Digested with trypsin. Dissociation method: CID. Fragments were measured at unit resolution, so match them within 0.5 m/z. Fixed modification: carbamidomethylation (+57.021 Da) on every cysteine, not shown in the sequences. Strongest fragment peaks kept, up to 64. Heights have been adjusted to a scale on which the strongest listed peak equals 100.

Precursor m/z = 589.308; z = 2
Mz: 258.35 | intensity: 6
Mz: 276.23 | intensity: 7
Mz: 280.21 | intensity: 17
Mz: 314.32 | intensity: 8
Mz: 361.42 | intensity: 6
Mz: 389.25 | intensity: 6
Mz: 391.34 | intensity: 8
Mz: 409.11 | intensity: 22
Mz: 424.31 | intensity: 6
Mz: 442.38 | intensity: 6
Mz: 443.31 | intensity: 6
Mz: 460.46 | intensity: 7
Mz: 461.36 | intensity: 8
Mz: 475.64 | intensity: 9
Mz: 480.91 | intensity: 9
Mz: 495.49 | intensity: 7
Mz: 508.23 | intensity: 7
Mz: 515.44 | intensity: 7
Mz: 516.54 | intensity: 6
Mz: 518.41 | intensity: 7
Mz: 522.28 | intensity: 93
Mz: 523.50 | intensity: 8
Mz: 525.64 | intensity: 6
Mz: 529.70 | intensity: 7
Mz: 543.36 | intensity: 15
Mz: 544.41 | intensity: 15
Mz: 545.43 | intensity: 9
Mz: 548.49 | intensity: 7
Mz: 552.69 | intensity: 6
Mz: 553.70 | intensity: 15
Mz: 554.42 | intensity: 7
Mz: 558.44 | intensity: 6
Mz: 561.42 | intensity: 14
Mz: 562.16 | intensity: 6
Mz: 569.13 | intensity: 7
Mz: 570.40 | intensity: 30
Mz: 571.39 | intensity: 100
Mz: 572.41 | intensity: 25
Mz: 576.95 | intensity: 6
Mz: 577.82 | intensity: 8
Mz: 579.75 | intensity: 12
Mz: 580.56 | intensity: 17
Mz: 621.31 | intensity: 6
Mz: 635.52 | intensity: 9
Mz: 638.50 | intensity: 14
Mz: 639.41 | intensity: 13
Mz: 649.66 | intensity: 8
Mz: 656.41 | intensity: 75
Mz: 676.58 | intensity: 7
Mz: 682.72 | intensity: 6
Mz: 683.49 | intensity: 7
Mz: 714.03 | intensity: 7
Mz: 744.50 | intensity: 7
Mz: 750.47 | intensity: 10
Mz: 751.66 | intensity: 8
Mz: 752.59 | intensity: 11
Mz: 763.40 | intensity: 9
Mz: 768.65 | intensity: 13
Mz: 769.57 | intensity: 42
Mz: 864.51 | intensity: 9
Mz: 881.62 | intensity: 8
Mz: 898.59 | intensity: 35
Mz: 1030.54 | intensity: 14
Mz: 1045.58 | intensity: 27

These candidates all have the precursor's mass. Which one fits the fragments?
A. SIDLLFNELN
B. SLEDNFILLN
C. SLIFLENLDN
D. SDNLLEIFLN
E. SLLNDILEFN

The answer is SLLNDILEFN, option E.

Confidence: 0.99
Annotation: 280.21 (y2), 409.11 (y3), 522.28 (y4), 635.52 (y5), 750.47 (y6), 864.51 (y7), 314.32 (b3), 543.36 (b5), 656.41 (b6), 769.57 (b7), 898.59 (b8), 1045.58 (b9), 638.50 (b6-H2O), 752.59 (b7-NH3), 881.62 (b8-NH3), 580.56 (precursor-H2O++)